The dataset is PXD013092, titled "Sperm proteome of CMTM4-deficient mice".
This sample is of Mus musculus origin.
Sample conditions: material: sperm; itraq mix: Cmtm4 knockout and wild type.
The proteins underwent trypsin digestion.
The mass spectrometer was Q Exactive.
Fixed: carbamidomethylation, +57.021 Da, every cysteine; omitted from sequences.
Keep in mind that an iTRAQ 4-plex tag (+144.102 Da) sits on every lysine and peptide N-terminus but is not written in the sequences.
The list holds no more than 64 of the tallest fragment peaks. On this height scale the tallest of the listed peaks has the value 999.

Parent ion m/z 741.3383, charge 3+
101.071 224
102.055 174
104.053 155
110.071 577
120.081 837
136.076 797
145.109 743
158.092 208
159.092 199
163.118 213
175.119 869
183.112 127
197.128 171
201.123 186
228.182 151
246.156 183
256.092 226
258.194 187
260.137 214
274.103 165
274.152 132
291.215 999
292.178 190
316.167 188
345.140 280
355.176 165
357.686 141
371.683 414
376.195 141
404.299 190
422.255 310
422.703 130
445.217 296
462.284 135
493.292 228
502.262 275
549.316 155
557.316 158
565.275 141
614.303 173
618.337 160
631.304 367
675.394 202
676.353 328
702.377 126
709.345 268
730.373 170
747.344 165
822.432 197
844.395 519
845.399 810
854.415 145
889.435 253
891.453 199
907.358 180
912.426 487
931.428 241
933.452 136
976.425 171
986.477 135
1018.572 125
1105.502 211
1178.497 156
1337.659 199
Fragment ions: {"175.119": "y1 +R", "747.344": "y5", "844.395": "y6 +P", "422.703": "y6(2+)", "931.428": "y7 +S", "274.152": "b1 +E", "502.262": "b3 +LD", "631.304": "b4 +E", "730.373": "b5 +V", "845.399": "b6 +D", "1178.497": "b9 +MSD", "158.092": "y1-NH3", "246.156": "a1", "702.377": "a5", "101.071": "imm Q", "102.055": "imm E", "104.053": "imm M", "159.092": "imm W", "145.109": "cleaved tag"}
Top hit: ELDEVDMSDLSPEEQWR
Est. probability: 99%
PTMs: only the fixed ones | Formula: C91[13C]3H144N23[15N]O36S | Calculated mass: 2220.9967 Da | Precursor mass error: -1.6 ppm | Cleavages seen: 10 of 16 | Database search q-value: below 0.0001 | Protein match: E3 ubiquitin ligase Rnf121 (Rnf121, Q8R1Z9) | Organism: Mus musculus | Neutral mass: 2220.993 Da